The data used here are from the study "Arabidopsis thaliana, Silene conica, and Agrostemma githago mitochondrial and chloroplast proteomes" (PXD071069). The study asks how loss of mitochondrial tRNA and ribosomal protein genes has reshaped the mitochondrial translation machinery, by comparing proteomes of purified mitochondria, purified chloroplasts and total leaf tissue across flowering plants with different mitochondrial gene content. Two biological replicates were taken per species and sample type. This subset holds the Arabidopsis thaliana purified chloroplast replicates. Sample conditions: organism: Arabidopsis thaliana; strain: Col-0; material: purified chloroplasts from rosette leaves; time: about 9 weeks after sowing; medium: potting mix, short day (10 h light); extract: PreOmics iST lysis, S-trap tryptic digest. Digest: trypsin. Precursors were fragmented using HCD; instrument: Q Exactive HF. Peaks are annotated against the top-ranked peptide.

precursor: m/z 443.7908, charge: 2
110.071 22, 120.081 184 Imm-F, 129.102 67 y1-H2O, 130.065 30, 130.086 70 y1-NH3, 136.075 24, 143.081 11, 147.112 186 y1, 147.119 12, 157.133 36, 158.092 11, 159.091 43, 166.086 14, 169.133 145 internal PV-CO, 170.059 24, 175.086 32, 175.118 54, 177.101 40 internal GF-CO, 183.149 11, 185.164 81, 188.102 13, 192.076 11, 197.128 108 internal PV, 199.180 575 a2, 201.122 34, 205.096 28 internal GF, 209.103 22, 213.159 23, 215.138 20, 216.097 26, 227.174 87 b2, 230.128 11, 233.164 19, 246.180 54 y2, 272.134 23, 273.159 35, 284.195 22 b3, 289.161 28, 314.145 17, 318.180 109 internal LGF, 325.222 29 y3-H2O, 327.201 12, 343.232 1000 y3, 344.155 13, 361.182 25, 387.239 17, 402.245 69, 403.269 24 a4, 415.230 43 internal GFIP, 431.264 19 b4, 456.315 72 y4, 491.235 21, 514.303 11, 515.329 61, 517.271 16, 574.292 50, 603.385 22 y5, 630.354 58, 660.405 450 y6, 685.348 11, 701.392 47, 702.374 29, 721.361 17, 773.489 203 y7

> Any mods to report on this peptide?
None.

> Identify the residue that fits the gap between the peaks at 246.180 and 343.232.
The residue mass of proline (P) is 97.053, which matches the gap of 97.052.

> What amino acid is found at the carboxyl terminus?
It is lysine (K).

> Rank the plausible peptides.
ILGFIPVK
How sure: very strong, 99%

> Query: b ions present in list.
b2, b3 and b4.

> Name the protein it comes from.
Probable plastid-lipid-associated protein 5, chloroplastic (PAP5, Q6DBN2, Arabidopsis thaliana), residues 184 to 191 (shared; other genes: 3).

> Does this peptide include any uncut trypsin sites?
There are none.

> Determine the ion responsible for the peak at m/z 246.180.
m/z 246.180 is labelled y2, which refers to the last 2 residues (VK), charge 1+.